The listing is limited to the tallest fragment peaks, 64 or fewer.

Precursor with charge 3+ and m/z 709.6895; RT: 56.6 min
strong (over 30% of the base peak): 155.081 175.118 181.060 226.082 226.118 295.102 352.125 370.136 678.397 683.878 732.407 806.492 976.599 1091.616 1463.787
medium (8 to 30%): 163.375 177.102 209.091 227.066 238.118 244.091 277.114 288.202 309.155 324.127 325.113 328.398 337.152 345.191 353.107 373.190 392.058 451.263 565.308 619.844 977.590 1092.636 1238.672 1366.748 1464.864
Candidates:
#1 ENSGFEPGAFDGLKLNYLR | 0.99
Modifications: none
Chemical formula: C96H143N25O30
Order not shown by the fragments: E1-N2, S3-E6, G8-A9, G12-L13
Fragment matches: 155.081 = PG internal | 175.118 = y1 | 226.082 = b2-H2O | 226.118 = PGA internal | 227.066 = b2-NH3 | 244.091 = b2 | 288.202 = y2 | 370.136 = b4-H2O | 451.263 = y3 | 565.308 = y4 | 619.844 = y10++ | 678.397 = y5 | 683.878 = y12++ | 732.407 = y13++ | 806.492 = y6 | 976.599 = y8 | 1091.616 = y9 | 1238.672 = y10 | 1366.748 = y12 | 1463.787 = y13

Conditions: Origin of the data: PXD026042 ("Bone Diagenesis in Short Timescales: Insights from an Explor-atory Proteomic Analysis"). The biological source of the sample is Rattus rattus. Experimental condition: material: limb bone; extract: acid-insoluble guanidine hydrochloride extract. The proteins had been digested by trypsin. The spectra were recorded on Q Exactive HF.